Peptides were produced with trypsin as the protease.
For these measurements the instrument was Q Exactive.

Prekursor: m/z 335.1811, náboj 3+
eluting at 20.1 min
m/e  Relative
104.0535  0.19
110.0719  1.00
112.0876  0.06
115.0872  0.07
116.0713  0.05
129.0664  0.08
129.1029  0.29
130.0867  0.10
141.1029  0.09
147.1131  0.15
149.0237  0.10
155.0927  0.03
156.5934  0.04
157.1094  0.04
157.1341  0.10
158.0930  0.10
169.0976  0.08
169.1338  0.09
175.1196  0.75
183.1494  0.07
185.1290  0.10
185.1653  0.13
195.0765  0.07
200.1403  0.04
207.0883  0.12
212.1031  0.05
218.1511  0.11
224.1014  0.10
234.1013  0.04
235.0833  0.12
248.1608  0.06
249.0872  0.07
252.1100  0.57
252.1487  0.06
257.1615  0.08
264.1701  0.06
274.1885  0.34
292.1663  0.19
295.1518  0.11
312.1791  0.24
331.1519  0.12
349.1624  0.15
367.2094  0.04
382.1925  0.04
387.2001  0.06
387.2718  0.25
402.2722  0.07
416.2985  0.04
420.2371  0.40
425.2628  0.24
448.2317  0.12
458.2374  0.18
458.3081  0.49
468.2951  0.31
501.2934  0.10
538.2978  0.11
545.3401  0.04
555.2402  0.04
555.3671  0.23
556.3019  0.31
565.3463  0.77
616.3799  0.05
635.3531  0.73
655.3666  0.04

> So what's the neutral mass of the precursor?
Evaluating 3 × (m/z − 1.00728) gives 1002.521 Da.

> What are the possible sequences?
HNPVMLHR [near certain]

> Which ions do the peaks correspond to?
110.07: immonium H, 175.12: y1, 252.11: b2, 420.24: a4, 556.30: y4, 312.18: y2, 425.26: y3, 104.05: immonium M, 349.16: b3, 448.23: b4, 331.15: b3-H2O, 235.08: b2-NH3, 295.15: y2-NH3, 158.09: y1-NH3, 112.09: immonium R-NH3, 655.37: y5, 234.10: b2-H2O, 382.19: internal-MLH, 157.11: y1-H2O, 156.59: y2²⁺

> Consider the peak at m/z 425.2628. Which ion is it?
m/z 425.2628 represents y3, namely the last 3 residues (LHR), charge 1+.

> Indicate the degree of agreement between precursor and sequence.
From the calculated m/z, 335.1800, an error of +3.3 ppm follows.